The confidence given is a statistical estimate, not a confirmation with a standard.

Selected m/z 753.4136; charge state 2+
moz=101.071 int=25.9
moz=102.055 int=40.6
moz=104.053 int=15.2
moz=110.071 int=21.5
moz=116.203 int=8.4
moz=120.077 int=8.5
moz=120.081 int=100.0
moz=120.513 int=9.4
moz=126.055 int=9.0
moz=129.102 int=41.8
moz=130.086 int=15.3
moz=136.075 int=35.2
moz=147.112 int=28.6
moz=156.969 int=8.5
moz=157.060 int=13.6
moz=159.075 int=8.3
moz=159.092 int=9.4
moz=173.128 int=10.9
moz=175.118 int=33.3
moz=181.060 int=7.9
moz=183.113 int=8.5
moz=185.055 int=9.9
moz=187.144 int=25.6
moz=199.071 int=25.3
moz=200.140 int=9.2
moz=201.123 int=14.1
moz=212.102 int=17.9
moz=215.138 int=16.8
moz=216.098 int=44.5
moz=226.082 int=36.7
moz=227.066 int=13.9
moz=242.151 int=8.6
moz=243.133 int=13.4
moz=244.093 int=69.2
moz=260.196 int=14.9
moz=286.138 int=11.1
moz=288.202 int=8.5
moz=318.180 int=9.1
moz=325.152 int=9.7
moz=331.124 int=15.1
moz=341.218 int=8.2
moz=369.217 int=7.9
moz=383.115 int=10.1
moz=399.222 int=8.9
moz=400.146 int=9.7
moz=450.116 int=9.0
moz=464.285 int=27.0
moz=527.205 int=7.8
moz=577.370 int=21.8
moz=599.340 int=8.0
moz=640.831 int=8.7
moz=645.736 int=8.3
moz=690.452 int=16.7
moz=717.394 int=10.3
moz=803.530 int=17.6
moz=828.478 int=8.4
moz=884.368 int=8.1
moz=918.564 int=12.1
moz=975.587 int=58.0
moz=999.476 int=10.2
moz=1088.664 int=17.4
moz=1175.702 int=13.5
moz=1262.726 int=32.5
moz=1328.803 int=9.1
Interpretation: NESSLGDLLLGFLK
Reliability: 99%
Other contenders: none close
Modifications: none | Formula: C68H112N16O22 | Calculated mass: 1504.8137 Da | Error: -0.7 ppm | Bond coverage: 11 of 13 | Source protein: Poly(A) RNA polymerase GLD2 (Tent2, Q91YI6) | Species: Mus musculus | Neutral mass: 1504.813 Da
What each peak is: {"102.06": "Imm-E", "120.08": "Imm-F", "129.10": "y1-H2O", "130.09": "y1-NH3", "147.11": "y1", "173.13": "int. SL-CO", "183.11": "int. SL-H2O", "201.12": "int. SL", "216.10": "a2", "226.08": "b2-H2O", "227.07": "b2-NH3", "244.09": "b2", "260.20": "y2", "286.14": "int. LGD", "318.18": "int. LGF", "331.12": "b3", "399.22": "int. LGDL", "400.15": "b4-H2O", "464.29": "y4", "577.37": "y5", "690.45": "y6", "803.53": "y7", "918.56": "y8", "975.59": "y9", "1088.66": "y10", "1175.70": "y11", "1262.73": "y12"}

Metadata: The origin of the sample is Mus musculus. Proteins were subjected to digestion with trypsin. The instrument was Q Exactive HF, and the fragmentation method was HCD.